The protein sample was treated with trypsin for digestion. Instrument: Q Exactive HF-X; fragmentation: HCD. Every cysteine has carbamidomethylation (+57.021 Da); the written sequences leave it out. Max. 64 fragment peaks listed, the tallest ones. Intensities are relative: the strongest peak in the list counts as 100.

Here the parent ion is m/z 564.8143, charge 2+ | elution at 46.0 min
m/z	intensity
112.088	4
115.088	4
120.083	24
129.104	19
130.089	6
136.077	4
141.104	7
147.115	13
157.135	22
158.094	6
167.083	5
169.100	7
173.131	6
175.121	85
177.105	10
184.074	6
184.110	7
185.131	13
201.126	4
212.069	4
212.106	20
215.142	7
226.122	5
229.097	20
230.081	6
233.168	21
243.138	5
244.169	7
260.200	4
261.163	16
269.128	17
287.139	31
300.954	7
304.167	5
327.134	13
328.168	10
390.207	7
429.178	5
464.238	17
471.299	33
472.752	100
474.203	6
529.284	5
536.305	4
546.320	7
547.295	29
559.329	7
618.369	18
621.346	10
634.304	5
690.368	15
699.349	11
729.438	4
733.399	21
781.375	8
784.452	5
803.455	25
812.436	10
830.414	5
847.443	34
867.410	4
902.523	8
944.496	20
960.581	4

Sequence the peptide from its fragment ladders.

For precursor m/z 564.8143 and charge 2+: neutral mass 1127.614 Da.

Reading from the C-terminal end, the y series starts at water plus a proton (19.018):
y1 147.115: +128.097 = K
y2 260.200: +113.085 = L/I
y4 471.299: +211.099 = perhaps N + P (order unknown)
y5 618.369: +147.070 = F
y6 733.399: +115.030 = D
y7 847.443: +114.044 = N
y8 944.496: +97.053 = P
Last y ion to MH+: 184.13 = perhaps A + L/I (order unknown)

From these steps alone: [gap 184.13]PNDF[gap 211.099]LK. Mass does not tell L from I, so L stands for either.

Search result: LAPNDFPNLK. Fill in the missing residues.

LA weighs 184.121, for the gap of 184.13.
PN weighs 211.096, for the gap of 211.099.
Calculated mass 1127.598 Da; observed 1127.614 Da.

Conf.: 99%
Explained peaks:
y8^2+	472.75
y7	847.44
y4	471.30
immonium F	120.08
a2	157.14
y6	733.40
y8	944.50
y1-H2O	129.10
y5	618.37
y8-NH3^2+	464.24
PND internal	327.13
y1	147.12
b2	185.13
PNDF internal	474.20
y1-NH3	130.09
y7-NH3	830.41
y2	260.20